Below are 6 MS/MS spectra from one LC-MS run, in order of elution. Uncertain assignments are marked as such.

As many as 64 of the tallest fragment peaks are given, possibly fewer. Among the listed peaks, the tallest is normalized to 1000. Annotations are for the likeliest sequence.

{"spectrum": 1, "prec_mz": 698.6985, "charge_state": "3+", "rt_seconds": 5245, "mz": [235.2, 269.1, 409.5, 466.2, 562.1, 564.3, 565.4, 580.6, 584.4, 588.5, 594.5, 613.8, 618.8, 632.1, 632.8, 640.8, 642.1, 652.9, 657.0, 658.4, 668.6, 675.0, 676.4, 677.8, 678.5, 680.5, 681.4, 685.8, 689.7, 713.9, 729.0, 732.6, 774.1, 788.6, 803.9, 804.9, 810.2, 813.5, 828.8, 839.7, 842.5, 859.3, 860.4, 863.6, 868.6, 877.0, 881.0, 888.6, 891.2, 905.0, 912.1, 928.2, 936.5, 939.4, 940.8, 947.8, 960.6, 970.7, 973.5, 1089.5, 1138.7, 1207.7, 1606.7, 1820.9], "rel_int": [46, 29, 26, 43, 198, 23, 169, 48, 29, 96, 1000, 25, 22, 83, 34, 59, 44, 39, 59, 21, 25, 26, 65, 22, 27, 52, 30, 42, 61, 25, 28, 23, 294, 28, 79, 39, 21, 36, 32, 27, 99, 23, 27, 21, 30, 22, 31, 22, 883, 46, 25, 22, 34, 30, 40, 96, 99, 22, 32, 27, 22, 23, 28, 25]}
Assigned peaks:
564.3 → y9^2+
657.0 → y11^2+
774.1 → y13^2+
842.5 → y14^2+
562.1 → y14^3+
891.2 → y15^2+
594.5 → y15^3+
947.8 → y16^2+
632.1 → y16^3+
960.6 → b17^2+
588.5 → y15-H2O^3+
Rank 1: SLLPHFSGQPVDQERLDR, firm

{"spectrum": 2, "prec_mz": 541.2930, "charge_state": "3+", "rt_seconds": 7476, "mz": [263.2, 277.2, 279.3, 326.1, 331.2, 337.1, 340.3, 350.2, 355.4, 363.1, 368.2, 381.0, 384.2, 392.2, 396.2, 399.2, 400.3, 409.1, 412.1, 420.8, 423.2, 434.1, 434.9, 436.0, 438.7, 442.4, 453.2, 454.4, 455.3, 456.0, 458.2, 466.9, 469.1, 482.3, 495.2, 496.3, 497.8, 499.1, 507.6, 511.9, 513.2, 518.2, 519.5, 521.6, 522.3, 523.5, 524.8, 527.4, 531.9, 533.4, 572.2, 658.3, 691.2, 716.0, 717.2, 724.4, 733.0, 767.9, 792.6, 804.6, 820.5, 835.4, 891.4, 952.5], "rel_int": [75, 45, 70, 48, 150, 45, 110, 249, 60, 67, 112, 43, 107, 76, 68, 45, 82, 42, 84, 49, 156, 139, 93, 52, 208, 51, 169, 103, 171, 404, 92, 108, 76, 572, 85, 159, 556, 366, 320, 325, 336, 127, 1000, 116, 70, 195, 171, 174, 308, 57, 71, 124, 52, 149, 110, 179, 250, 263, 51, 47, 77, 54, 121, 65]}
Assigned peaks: nothing assigned
Rank 1: unassigned

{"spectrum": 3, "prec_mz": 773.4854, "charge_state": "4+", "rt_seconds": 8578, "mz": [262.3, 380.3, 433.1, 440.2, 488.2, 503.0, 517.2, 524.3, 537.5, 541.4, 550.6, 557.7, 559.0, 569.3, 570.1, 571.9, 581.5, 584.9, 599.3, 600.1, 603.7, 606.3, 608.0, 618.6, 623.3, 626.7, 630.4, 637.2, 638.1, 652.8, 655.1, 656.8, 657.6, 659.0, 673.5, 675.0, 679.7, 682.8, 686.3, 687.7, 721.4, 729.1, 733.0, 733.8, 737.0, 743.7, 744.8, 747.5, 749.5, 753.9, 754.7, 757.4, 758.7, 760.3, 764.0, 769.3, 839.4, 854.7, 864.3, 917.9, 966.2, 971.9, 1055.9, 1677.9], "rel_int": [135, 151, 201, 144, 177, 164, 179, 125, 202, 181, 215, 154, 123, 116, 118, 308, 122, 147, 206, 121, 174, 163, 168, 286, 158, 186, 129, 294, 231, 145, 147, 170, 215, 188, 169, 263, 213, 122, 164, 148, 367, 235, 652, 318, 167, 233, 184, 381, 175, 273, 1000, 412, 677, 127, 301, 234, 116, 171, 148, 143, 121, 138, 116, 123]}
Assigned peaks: nothing assigned
Rank 1: no reliable match

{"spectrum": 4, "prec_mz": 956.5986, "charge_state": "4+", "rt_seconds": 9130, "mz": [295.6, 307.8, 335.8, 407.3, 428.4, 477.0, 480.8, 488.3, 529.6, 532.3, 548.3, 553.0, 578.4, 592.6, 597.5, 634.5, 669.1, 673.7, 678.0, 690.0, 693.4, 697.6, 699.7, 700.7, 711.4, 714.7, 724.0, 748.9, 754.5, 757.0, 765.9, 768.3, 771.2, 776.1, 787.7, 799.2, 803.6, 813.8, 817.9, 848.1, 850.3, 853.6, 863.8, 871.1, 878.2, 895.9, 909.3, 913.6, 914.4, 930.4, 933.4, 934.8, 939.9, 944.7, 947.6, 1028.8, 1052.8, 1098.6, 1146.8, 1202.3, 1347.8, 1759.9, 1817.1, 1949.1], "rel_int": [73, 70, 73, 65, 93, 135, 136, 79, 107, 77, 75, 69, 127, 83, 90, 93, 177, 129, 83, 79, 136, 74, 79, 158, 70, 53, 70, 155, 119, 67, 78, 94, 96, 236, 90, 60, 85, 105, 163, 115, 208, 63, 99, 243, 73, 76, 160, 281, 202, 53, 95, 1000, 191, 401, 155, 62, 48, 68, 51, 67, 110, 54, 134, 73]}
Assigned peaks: nothing assigned
Rank 1: no reliable match

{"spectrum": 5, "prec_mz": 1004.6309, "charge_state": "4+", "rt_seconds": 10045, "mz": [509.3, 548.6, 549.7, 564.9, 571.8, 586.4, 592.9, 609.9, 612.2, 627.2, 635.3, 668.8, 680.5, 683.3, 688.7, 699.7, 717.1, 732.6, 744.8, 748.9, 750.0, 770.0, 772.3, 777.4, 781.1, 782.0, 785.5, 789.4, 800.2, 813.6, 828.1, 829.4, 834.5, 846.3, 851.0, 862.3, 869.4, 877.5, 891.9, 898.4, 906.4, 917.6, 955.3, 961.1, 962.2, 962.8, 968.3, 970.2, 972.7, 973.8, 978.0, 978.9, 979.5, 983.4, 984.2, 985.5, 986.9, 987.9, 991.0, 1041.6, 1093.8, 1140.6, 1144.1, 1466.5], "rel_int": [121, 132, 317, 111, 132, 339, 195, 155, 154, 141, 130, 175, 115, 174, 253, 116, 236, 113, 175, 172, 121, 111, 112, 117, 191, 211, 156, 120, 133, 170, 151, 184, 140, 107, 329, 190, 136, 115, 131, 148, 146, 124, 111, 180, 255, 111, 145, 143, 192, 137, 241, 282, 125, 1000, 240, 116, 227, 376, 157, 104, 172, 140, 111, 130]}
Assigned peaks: nothing assigned
Rank 1: no peptide assigned

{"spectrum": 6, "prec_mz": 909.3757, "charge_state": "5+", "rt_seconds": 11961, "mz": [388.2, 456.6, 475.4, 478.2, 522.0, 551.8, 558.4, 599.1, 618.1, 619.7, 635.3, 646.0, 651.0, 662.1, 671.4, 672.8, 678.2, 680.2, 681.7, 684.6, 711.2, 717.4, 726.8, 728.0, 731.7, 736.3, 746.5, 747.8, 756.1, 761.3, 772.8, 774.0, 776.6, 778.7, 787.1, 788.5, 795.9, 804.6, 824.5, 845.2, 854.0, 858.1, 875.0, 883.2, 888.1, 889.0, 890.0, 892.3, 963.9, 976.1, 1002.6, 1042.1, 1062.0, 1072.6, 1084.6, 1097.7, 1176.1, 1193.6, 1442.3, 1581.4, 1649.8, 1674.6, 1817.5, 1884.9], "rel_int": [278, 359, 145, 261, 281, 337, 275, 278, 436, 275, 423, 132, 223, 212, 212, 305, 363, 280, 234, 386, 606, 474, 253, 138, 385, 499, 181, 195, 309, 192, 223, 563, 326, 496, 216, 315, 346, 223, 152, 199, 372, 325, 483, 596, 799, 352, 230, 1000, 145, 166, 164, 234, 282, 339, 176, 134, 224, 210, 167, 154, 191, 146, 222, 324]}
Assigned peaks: nothing assigned
Rank 1: no peptide assigned

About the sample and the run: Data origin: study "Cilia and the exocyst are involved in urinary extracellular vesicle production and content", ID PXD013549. Origin (species): Canis lupus familiaris. Conditions of this sample: strain: MDCK; material: extracellular vesicles from conditioned medium; medium: MEM with 5% exosome-depleted FBS; extract: ultracentrifugation pellet, tryptic digest. Proteins were subjected to digestion with trypsin. Data acquired on LTQ Orbitrap Elite. MS2 resolution: low (0.5 m/z tolerance).